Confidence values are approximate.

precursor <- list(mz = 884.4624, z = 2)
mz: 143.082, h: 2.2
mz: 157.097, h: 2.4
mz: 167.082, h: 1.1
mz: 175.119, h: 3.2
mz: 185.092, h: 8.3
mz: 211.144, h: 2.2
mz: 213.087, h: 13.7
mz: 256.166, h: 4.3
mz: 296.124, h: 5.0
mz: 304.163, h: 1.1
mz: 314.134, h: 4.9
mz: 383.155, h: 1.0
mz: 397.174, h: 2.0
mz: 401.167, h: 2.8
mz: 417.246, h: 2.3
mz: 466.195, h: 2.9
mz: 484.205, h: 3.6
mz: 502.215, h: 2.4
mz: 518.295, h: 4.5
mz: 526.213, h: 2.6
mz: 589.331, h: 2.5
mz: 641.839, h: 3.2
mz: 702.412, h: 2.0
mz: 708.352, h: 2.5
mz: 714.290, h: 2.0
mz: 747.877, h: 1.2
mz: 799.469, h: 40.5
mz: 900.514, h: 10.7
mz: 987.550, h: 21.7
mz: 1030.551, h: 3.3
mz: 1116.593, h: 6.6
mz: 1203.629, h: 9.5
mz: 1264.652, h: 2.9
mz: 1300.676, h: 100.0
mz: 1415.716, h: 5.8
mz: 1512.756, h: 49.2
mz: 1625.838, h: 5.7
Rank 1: AAIPDPSESTPLATLER [99%]
Chemical formula: C76H126N20O28
Calculated monoisotopic mass: 1766.9050 Da
Protein match: Cytochrome P450 (SMACR_05258, A0A8S8ZUG8)
Protein's organism: Sordaria macrospora
Order not shown by the fragments: none
Fragment assignments:
- b(2), 143.082
- PS-28 internal, 157.097
- PS-18 internal, 167.082
- y(1), 175.119
- PS internal, 185.092
- IP internal, 211.144
- PD internal, 213.087
- b(3), 256.166
- PSE-18 internal, 296.124
- y(2), 304.163
- PSE internal, 314.134
- PDPS internal, 397.174
- PSES internal, 401.167
- y(3), 417.246
- PSEST internal, 502.215
- y(4), 518.295
- PDPSE internal, 526.213
- y(5), 589.331
- y(12)-18^2, 641.839
- y(6), 702.412
- y(13)^2, 708.352
- y(14)-18^2, 747.877
- y(7), 799.469
- y(8), 900.514
- y(9), 987.550
- y(10), 1116.593
- y(11), 1203.629
- y(12), 1300.676
- y(13), 1415.716
- y(14), 1512.756
- y(15), 1625.838

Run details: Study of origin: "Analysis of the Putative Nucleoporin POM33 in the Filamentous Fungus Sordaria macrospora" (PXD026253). Origin (species): Sordaria macrospora. Experimental condition: material: mycelium; medium: biomalt maize medium (BMM), liquid; time: 3 days growth; extract: anti-TagRFP-T pulldown, in-gel tryptic digest. The peptides come from proteins digested with trypsin. Spectra were acquired on Q Exactive HF. Fragment peaks have been charge-reduced to 1+ wherever their charge could be determined.